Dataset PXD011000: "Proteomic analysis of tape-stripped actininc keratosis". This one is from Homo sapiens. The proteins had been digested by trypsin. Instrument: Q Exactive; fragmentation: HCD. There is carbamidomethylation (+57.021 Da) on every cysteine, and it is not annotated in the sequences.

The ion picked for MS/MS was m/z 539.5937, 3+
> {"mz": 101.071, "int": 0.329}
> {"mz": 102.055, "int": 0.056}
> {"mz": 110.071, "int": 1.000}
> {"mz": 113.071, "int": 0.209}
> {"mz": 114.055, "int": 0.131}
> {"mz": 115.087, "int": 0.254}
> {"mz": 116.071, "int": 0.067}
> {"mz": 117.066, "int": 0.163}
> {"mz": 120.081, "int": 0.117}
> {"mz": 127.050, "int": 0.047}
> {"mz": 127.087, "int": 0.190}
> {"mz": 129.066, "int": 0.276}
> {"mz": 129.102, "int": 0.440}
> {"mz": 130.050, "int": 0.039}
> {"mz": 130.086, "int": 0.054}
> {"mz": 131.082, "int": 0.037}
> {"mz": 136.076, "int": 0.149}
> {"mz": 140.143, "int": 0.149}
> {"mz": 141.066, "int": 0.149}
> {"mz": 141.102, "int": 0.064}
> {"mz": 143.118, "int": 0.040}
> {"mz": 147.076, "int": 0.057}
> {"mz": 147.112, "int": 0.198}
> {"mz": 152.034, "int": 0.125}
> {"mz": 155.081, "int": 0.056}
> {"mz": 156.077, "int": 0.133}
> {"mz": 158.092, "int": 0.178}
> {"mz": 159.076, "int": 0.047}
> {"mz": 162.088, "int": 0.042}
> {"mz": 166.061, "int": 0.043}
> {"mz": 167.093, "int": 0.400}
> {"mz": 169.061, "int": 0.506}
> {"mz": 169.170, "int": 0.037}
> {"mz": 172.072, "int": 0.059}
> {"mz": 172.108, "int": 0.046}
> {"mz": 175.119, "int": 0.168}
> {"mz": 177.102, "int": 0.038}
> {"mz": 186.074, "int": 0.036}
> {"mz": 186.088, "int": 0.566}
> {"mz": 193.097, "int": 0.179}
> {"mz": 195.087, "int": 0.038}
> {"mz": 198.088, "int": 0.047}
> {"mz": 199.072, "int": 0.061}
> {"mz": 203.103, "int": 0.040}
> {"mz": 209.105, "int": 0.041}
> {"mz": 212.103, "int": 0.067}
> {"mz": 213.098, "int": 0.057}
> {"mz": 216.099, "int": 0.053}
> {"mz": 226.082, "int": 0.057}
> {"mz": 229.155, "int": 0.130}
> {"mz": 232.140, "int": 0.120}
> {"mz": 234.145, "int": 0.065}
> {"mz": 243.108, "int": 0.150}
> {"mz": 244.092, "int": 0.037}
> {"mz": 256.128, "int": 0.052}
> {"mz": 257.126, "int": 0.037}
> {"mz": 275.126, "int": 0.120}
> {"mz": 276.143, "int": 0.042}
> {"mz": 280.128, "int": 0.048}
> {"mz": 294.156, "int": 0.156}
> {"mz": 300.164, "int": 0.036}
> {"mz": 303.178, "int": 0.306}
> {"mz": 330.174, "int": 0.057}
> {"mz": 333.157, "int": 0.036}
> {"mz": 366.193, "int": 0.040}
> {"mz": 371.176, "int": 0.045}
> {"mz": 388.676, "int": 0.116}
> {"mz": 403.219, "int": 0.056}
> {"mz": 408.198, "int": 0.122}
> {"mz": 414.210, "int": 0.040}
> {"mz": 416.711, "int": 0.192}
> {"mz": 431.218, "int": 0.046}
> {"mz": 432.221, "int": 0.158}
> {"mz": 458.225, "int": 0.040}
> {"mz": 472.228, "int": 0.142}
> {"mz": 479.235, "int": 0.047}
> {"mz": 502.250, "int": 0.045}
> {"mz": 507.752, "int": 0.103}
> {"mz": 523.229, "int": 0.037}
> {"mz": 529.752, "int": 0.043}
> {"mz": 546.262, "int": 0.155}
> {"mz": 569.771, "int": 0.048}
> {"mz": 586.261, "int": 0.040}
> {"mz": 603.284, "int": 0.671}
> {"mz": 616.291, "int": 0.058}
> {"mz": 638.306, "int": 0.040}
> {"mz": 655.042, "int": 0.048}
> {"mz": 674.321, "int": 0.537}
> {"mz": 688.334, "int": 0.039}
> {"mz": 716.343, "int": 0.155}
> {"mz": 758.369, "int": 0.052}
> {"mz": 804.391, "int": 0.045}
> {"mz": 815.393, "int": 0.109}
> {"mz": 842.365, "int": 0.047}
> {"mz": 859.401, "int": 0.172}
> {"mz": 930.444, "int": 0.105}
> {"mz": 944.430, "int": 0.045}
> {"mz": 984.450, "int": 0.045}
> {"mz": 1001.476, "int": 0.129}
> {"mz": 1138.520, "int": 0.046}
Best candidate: GQGVHHAAGQAGNEAGR (high, 99%)
Modifications: none
Theoretical neutral mass: 1615.7564 Da
Precursor mass error: +1.8 ppm
Intensity explained: 58%
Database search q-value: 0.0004
Protein: Suprabasin (SBSN, Q6UWP8)
Cleavage: one end was not made by the enzyme
Residues the ladder does not order: G1-Q2
Peak identities:
101.07,immonium Q
102.06,immonium E
110.07,immonium H
129.07,int(AG)
158.09,a2
169.06,b2-NH3
172.07,int(GN)
175.12,y1
186.09,b2
209.11,int(HA)
216.10,int(NE-CO)
226.08,b3-NH3
232.14,y2
243.11,b3
244.09,int(NE)
257.13,int(AGQ)
275.13,int(HH)
294.16,int(GVH)
303.18,y3
371.18,b8-NH3(2+)
408.20,b9(2+)
414.21,y4-H2O
432.22,y4
472.23,b10(2+)
479.24,b5
507.75,b11(2+)
546.26,y5
569.77,y12(2+)
586.26,y6-NH3
603.28,y6
616.29,b6
638.31,y13(2+)
674.32,y7
716.34,y15(2+)
758.37,b8
815.39,b9
842.37,y9-NH3
859.40,y9
930.44,y10
984.45,y11-NH3
1001.48,y11
1138.52,y12